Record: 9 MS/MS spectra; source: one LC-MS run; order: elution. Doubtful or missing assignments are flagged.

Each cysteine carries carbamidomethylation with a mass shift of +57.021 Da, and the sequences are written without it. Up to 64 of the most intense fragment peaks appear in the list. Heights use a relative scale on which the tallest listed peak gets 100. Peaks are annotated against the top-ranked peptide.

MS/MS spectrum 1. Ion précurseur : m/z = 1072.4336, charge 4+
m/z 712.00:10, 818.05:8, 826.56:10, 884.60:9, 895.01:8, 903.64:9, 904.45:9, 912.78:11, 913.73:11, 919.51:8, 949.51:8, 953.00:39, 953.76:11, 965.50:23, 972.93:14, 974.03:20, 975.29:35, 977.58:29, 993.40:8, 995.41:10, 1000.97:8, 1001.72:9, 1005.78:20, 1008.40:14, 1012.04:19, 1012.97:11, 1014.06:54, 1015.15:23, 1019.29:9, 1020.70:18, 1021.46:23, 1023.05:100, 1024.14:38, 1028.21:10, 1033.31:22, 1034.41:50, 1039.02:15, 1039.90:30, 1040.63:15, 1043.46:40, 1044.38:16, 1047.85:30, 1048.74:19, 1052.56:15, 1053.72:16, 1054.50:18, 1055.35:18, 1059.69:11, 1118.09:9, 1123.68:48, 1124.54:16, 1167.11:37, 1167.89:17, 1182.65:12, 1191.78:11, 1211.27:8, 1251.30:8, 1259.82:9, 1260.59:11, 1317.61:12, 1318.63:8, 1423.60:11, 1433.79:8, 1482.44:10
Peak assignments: 712.00 = b13(2+); 818.05 = b15-H2O(2+); 884.60 = b16(2+); 949.51 = y25-H2O(3+); 953.00 = y16(2+); 977.58 = b18(2+); 993.40 = b9; 1047.85 = precursor-H3PO4(4+); 1118.09 = y20-H3PO4(2+); 1123.68 = y19(2+); 1167.11 = y20(2+); 1182.65 = y21-H3PO4(2+) or b22-H2O(2+); 1191.78 = b22(2+); 1317.61 = y23(2+); 1482.44 = y26(2+) or y12
Proposed peptide: HQPGQESTQQSDVTEDGESPEDPS(ph)GTEGQLS(ph)EEEKPEK picked at isotope +1
Match probability: 0.40
Next best: HQPGQESTQQSDVTEDGESPEDPSGT(ph)EGQLS(ph)EEEKPEK picked at isotope +1 [0.15]; HQPGQESTQQSDVTEDGESPEDPS(ph)GT(ph)EGQLSEEEKPEK picked at isotope +1 [0.15]; HQPGQESTQQSDVTEDGES(ph)PEDPSGTEGQLS(ph)EEEKPEK picked at isotope +1 [0.05]; anything else [0.25]
Too few site-determining ions to place the modification firmly.

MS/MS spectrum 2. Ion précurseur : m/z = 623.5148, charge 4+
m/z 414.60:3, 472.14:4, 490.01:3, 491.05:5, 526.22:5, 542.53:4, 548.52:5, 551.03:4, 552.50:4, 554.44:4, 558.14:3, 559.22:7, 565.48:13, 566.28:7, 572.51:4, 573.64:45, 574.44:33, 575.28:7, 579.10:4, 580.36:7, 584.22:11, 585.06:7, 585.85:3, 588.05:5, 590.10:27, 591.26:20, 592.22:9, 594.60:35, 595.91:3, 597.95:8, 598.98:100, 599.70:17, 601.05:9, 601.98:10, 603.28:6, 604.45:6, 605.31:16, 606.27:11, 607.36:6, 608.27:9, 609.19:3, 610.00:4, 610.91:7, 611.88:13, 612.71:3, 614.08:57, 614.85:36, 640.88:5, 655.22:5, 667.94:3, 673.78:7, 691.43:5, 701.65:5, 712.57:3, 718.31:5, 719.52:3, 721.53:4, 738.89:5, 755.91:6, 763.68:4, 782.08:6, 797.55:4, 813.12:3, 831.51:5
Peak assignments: 598.98 = precursor-H3PO4(4+); 603.28 = y5; 718.31 = y6
Proposed peptide: RESVVS(ph)GDDRAEEDM(ox)DDVLEK picked at isotope +1
Match probability: 0.45
Next best: RES(ph)VVSGDDRAEEDM(ox)DDVLEK picked at isotope +1 [0.10]; anything else [0.45]
Too few site-determining ions to place the modification firmly.

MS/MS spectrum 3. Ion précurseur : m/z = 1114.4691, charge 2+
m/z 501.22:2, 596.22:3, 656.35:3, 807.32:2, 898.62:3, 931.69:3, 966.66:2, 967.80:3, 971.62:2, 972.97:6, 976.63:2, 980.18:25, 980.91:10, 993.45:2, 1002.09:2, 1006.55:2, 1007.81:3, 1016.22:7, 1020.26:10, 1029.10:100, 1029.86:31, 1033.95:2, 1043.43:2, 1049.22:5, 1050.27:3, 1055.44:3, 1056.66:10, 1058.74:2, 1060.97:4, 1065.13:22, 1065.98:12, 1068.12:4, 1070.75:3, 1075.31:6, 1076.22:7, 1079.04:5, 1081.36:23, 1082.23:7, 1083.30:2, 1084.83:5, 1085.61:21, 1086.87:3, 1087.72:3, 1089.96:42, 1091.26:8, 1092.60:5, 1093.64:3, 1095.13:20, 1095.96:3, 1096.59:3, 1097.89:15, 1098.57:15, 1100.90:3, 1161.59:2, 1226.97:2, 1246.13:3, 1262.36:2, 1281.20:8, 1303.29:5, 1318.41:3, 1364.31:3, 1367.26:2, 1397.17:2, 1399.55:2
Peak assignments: none
Proposed peptide: unassigned

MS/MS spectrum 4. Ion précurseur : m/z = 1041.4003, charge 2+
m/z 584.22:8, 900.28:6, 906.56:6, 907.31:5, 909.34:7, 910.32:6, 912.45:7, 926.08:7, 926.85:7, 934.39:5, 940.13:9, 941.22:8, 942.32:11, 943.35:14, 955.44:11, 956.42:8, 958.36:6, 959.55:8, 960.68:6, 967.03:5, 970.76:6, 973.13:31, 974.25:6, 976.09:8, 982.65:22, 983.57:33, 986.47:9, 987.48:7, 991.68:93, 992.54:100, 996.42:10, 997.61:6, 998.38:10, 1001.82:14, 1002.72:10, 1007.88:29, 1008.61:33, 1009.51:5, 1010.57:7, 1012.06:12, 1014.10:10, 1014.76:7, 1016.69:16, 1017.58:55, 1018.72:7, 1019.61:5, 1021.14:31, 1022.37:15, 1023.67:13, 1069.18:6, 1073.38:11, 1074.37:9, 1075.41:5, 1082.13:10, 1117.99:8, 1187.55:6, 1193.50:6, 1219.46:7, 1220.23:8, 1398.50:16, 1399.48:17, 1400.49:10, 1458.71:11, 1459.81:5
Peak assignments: 584.22 = b6-H3PO4; 909.34 = b9-H3PO4; 912.45 = y15(2+); 991.68 = precursor-H3PO4(2+); 996.42 = b10-H3PO4; 997.61 = b10-H3PO4 13C; 1187.55 = y10; 1399.48 = y12; 1400.49 = y12 13C
Proposed peptide: GISQS(ph)EPDLSCM(ox)TAN(deam)MDK picked at isotope +1
Match probability: 0.45
Next best: anything else [0.55]

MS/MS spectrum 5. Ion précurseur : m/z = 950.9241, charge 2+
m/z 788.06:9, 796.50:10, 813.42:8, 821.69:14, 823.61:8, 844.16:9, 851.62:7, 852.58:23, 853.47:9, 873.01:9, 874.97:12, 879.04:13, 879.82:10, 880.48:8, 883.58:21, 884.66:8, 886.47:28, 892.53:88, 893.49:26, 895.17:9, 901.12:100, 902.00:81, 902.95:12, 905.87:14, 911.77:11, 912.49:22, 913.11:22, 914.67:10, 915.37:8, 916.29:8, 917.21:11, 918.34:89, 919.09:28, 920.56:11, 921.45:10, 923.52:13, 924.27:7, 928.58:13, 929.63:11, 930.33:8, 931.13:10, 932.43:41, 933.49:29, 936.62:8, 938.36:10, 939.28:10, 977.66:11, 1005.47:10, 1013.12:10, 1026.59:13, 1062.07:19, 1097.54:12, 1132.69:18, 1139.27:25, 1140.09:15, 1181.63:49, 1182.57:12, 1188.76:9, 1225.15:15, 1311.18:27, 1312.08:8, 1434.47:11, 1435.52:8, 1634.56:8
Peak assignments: 796.50 = b7-NH3; 813.42 = b7; 901.12 = precursor-H3PO4(2+); 928.58 = b8; 1634.56 = y14 or b14-H2O
Proposed peptide: HQSYLALDETETS(ph)PTK picked at isotope +1
Match probability: 0.15
Next best: HQS(ph)YLALDETETSPTK picked at isotope +1 [0.10]; anything else [0.75]
Too few site-determining ions to place the modification firmly.

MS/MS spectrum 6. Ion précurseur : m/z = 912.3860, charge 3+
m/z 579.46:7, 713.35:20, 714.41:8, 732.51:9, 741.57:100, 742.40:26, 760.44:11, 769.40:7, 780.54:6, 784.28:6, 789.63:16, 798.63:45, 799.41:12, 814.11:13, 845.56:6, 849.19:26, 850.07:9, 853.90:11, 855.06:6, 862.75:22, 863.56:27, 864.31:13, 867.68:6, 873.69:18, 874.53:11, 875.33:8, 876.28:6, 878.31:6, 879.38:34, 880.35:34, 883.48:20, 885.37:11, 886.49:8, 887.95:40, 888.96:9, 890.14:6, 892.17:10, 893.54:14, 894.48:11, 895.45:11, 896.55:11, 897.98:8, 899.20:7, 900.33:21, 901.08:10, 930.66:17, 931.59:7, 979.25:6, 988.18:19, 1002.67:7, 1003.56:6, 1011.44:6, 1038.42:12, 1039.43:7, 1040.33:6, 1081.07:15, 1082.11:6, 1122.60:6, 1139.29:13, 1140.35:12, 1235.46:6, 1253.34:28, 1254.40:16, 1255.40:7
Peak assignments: 579.46 = y12(2+); 713.35 = y7; 714.41 = y7 13C; 741.57 = y15(2+); 798.63 = y16(2+); 849.19 = y17(2+); 885.37 = y9; 930.66 = y18(2+); 988.18 = y19(2+); 1011.44 = b18(2+); 1038.42 = b8; 1039.43 = b8 13C; 1081.07 = y20(2+); 1139.29 = b9; 1140.35 = b9 13C; 1235.46 = b10-H2O; 1253.34 = b10 or y23(2+)
Proposed peptide: NDQDTWDYTNPNLSGQGDPGSNPNK picked at isotope +1
Match probability: 0.15
Next best: NDQDTWDYTNPNLSGQ(deam)GDPGSNPNK [0.15]; NDQDTWDYTNPN(deam)LSGQGDPGSNPNK [0.15]; NDQDTWDYTN(deam)PNLSGQGDPGSNPNK [0.10]; anything else [0.45]

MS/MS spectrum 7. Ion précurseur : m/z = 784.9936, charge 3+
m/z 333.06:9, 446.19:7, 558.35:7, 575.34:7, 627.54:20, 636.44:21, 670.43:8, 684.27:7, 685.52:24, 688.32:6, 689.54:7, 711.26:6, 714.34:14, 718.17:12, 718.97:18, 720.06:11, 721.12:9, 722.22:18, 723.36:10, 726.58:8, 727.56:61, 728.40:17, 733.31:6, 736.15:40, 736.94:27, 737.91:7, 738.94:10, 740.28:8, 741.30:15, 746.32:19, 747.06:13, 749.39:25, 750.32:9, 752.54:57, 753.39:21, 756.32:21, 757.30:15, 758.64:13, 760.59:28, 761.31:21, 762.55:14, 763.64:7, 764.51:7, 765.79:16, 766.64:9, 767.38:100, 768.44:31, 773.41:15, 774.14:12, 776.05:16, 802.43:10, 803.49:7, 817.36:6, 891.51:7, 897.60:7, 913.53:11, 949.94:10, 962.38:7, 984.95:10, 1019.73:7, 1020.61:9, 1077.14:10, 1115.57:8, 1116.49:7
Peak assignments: none
Proposed peptide: none found

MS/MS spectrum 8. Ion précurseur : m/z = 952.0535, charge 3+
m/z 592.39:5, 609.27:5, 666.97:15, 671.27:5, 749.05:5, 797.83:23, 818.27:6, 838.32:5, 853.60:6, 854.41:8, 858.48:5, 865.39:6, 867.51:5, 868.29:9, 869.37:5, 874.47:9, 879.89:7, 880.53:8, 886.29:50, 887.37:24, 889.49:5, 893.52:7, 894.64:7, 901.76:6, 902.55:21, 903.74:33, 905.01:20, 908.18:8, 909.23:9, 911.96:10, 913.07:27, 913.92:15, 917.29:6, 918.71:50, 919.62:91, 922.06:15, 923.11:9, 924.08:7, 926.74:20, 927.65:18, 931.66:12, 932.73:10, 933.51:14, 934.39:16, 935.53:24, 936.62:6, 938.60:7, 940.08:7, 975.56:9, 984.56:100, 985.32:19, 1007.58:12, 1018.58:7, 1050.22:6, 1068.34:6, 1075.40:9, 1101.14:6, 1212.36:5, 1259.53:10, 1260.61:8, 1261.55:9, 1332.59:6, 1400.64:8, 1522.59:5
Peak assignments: 592.39 = y10(2+); 671.27 = y6; 749.05 = y13-H3PO4(2+); 797.83 = y13(2+); 838.32 = y7; 854.41 = y14(2+); 868.29 = b9-H2O; 869.37 = b9-H2O 13C; 886.29 = b9; 918.71 = precursor-H3PO4(3+); 975.56 = y16-H2O(2+); 984.56 = y16(2+); 1068.34 = y9-H2O; 1259.53 = b12; 1260.61 = b12 13C; 1332.59 = y11-H2O
Proposed peptide: GPPEGSETMPYIDES(ph)PTM(ox)S(ph)PQLSAR picked at isotope +1
Match probability: 0.85
Next best: anything else [0.15]
PTMs: phosphorylation on S15, oxidation on M18 and phosphorylation on S19 | Taxon: Mus musculus

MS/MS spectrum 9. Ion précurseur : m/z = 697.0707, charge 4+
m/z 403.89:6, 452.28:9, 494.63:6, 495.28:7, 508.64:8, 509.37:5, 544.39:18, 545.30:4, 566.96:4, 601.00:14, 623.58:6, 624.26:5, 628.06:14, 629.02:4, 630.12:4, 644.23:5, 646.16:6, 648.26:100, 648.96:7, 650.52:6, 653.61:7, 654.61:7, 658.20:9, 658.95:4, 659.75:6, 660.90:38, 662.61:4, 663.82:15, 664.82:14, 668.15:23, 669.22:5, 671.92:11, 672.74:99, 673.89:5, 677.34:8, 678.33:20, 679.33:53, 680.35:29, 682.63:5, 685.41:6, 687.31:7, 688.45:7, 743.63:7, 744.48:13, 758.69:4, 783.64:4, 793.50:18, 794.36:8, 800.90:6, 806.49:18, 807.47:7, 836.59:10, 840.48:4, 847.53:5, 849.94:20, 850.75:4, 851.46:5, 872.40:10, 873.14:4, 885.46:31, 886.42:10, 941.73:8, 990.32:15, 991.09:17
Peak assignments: 452.28 = b9(2+); 544.39 = b11(2+) or y8(2+); 601.00 = b12(2+); 660.90 = y16(3+); 672.74 = precursor-H3PO4(4+); 678.33 = b7; 793.50 = y12(2+); 800.90 = y13-H3PO4(2+); 806.49 = b8; 807.47 = b8 13C; 836.59 = y14-H3PO4(2+); 849.94 = y13(2+) or b16(2+); 885.46 = y14(2+); 941.73 = y16-H3PO4(2+) or y15(2+); 990.32 = y7
Proposed peptide: VAAGHELQPLAIVDQRPS(ph)SRAS(ph)S(ph)R
Match probability: 0.20
Next best: VAAGHELQPLAIVDQRPS(ph)S(ph)RASS(ph)R [0.20]; VAAGHELQPLAIVDQRPS(ph)S(ph)RAS(ph)SR [0.15]; VAAGHELQPLAIVDQRPSS(ph)RAS(ph)S(ph)R [0.05]; anything else [0.40]
Too few site-determining ions to place the modification firmly.

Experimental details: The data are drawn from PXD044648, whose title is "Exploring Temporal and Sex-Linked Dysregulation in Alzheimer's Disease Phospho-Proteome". The sample was taken from Mus musculus. Global hippocampal phosphoproteome profiling of the 5XFAD familial Alzheimer's disease mouse model versus wild-type mice across three ages (three, six and nine months) with equal numbers of males and females. These runs belong to the nine-month time point. Cleaved with trypsin. Acquisition details: instrument LTQ Orbitrap Elite, fragmentation CID. Fragment masses are of low resolution, good to about 0.5 m/z.